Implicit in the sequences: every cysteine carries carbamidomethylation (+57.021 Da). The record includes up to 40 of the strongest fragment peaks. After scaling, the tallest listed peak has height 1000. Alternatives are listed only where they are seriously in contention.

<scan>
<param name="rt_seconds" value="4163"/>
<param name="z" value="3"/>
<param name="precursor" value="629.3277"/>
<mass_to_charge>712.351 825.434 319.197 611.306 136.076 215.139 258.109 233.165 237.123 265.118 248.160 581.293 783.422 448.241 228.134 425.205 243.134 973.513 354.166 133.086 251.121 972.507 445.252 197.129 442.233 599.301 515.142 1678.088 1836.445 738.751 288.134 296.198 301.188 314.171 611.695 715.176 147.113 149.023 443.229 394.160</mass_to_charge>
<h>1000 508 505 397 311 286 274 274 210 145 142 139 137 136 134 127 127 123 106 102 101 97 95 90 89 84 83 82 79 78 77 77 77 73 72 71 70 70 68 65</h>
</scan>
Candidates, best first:
1) ELVQELAMFLTYEATK [high, 99%]
PTMs: none
Molecular formula: C86H136N18O27S
Calculated mass: 1884.9543 Da
Precursor mass error: +3.7 ppm
Intensity explained: 74%
Cleavages seen: 11 of 15
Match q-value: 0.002
Neutral mass: 1884.961 Da
Order not shown by the fragments: E1-L2, V3-E5, L6-A7
Ions assigned: 147.113: y1, 248.160: y2, 319.197: y3, 448.241: y4, 611.306: y5, 712.351: y6, 825.434: y7, 972.507: y8, 243.134: b2, 599.301: b5, 783.422: b7, 301.188: y3-H2O, 581.293: b5-H2O, 215.139: a2, 228.134: internal VQ, 237.123: internal TY-CO, 258.109: internal QE, 265.118: internal TY, 314.171: internal ELA, 394.160: internal TYE, 442.233: internal QELA, 136.076: immonium Y

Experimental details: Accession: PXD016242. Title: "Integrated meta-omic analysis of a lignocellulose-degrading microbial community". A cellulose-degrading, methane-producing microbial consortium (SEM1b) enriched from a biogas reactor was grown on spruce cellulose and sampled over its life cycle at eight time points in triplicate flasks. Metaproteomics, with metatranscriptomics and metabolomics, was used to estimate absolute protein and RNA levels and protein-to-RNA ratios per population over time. Recorded for this sample: organism: SEM1b microbial consortium (Ruminiclostridium thermocellum, Coprothermobacter proteolyticus, Methanothermobacter thermautotrophicus and others); material: cells from culture; medium: spruce cellulose medium; time: 13 h. Protease: trypsin. For these measurements the instrument was Q Exactive and fragmentation was done by HCD.